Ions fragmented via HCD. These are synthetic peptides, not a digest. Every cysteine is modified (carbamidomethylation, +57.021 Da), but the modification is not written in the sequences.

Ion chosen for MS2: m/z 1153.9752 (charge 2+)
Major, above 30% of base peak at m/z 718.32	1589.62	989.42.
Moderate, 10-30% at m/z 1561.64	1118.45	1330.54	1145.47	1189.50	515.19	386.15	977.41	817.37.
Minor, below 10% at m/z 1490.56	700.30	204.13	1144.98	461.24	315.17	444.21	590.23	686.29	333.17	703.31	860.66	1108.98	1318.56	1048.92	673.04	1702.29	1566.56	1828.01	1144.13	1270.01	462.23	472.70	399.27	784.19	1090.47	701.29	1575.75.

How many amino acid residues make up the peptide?
It contains 20 residues.

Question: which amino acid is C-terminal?
Lysine, written K.

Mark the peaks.
204.13 (y2), 333.17 (y3), 461.24 (y4), 718.32 (y6), 977.41 (y8), 1189.50 (y10), 1318.56 (y11), 703.31 (b6), 817.37 (b7), 989.42 (b9), 1118.45 (b10), 1330.54 (b12), 1490.56 (b13), 1589.62 (b14), 315.17 (y3-H2O), 444.21 (y4-NH3), 700.30 (y6-H2O), 701.29 (y6-NH3), 686.29 (b6-NH3), 1561.64 (a14), 1144.98 (precursor-H2O^2+), 1145.47 (precursor-NH3^2+), 386.15 (internal PCQ), 515.19 (internal PCQE)

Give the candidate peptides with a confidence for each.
{"ARDCTVNGDEPDCVPCQEGK": 0.99}